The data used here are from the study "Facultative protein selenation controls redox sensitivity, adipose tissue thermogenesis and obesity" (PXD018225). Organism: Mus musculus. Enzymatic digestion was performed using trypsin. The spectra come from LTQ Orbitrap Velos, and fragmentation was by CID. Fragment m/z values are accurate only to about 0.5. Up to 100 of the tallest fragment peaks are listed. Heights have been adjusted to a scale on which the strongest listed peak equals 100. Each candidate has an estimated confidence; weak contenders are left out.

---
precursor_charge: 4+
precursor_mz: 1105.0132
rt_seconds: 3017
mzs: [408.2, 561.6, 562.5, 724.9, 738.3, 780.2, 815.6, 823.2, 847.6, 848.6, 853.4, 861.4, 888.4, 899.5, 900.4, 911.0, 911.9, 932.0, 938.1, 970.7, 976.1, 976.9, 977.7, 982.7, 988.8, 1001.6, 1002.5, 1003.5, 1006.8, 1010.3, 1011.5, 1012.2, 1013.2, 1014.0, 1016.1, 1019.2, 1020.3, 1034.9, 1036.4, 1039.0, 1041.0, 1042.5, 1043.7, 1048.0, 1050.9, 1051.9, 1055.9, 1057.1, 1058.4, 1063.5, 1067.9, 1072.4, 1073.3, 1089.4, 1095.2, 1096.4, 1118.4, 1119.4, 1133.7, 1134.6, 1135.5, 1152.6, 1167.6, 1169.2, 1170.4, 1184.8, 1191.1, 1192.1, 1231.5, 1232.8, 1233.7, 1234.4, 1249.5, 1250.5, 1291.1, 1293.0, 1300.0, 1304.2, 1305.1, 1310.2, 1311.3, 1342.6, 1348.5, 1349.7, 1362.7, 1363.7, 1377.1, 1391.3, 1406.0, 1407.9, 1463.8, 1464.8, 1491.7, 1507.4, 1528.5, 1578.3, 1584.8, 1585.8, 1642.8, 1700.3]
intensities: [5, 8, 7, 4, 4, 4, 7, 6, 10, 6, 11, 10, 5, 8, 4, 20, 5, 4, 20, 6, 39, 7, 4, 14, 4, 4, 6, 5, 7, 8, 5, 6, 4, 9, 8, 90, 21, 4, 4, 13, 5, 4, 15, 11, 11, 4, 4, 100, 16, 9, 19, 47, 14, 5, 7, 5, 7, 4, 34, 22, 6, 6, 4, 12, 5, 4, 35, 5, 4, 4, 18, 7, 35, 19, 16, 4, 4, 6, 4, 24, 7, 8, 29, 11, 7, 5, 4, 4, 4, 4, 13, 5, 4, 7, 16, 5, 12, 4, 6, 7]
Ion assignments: y5 at 847.6, y9 at 1249.5, y10 at 1362.7, y11 at 1491.7, y16 2+ at 1041.0, y19 2+ at 1191.1, b3 at 815.6, b11 2+ at 853.4, b12 2+ at 911.0, b15 2+ at 1048.0, b17 2+ at 1169.2, b18 2+ at 1233.7, b19 2+ at 1291.1, b20 3+ at 899.5, b21 3+ at 938.1, b22 2+ at 1463.8, b23 2+ at 1528.5, b24 2+ at 1584.8, b24 3+ at 1057.1, b26 3+ at 1133.7, b29 3+ at 1310.2, y7-NH3 at 1002.5, y9-H2O at 1231.5, y13 2+ or b19 3+ at 861.4, b20 2+ or b30 3+ at 1348.5, y5 13C at 848.6, y7-NH3 13C at 1003.5, y9 13C at 1250.5, y10 13C at 1363.7
Top candidate: [+229.1629]-LK[+229.1629]DLGHPVEEEDESGDQEDDDDEIDDGDK[+229.1629]DQDI
Match confidence: firm
Molecular formula: C173[13C]12H285N42[15N]3O79 | Protein match: General vesicular transport factor p115 (Uso1, Q9Z1Z0) | Protein positions: 927-959 | Organism: Mus musculus | Neutral mass: 4416.024 Da | Order not fixed by the main ion series: L1-D3, L4-E11, E13-S14, D16-Q17, G27-D28, D30-I33